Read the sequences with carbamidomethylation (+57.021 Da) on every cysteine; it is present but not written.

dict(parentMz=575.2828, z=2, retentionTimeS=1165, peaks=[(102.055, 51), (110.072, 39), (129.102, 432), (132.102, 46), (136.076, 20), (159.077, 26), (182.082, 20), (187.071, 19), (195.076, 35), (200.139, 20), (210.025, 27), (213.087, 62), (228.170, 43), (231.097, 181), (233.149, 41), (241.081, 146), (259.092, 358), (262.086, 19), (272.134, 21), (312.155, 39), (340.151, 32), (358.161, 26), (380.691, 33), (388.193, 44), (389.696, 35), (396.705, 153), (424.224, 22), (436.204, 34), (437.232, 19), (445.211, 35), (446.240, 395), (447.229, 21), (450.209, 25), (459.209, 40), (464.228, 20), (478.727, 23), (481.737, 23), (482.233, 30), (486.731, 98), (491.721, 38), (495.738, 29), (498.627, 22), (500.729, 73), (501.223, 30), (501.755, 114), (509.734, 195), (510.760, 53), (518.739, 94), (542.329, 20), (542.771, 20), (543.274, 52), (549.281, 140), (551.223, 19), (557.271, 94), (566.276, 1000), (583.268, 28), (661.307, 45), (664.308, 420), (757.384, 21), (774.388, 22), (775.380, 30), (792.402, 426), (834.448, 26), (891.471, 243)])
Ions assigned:
m/z 132.102: y1
m/z 233.149: y2
m/z 549.281: y4
m/z 664.308: y5
m/z 792.402: y6
m/z 396.705: y6^2+
m/z 891.471: y7
m/z 446.240: y7^2+
m/z 510.760: y8^2+
m/z 259.092: b2
m/z 358.161: b3
m/z 757.384: b6
m/z 459.209: b7^2+
m/z 509.734: b8^2+
m/z 774.388: y6-H2O
m/z 775.380: y6-NH3
m/z 388.193: y6-NH3^2+
m/z 437.232: y7-H2O^2+
m/z 501.755: y8-H2O^2+
m/z 241.081: b2-H2O
m/z 340.151: b3-H2O
m/z 583.268: b5-H2O
m/z 450.209: b7-H2O^2+
m/z 500.729: b8-H2O^2+
m/z 501.223: b8-NH3^2+
m/z 102.055: a1
m/z 231.097: a2
m/z 566.276: precursor-H2O^2+
m/z 228.170: int(VK)
m/z 262.086: int(CT)
m/z 272.134: int(DR)
Assignment: EEVKDRCTL
Estimated probability: 0.99
Modified residues: only the fixed ones | Theoretical neutral mass: 1148.5496 Da | Error: +1.3 ppm | Share of listed intensity explained: 74% | Cleavages seen: 8 of 8 | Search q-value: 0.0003 | From protein: Cofilin-1 (CFL1, P23528) | Residues: 141-149 | Organism: Homo sapiens | Order not fixed by the main ion series: none

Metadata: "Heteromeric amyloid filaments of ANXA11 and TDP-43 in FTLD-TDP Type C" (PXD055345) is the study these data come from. This one is from Homo sapiens. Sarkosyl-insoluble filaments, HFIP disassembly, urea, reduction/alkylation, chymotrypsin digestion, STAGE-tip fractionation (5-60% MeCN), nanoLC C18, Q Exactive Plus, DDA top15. Sample details: material: prefrontal cortex, sarkosyl-insoluble filament extract; clinical group: FTLD-TDP type C; extract: sarkosyl-insoluble, chymotrypsin digest; fraction: 1. Proteins were cut into peptides with chymotrypsin. Data were collected with HCD fragmentation on Q Exactive Plus.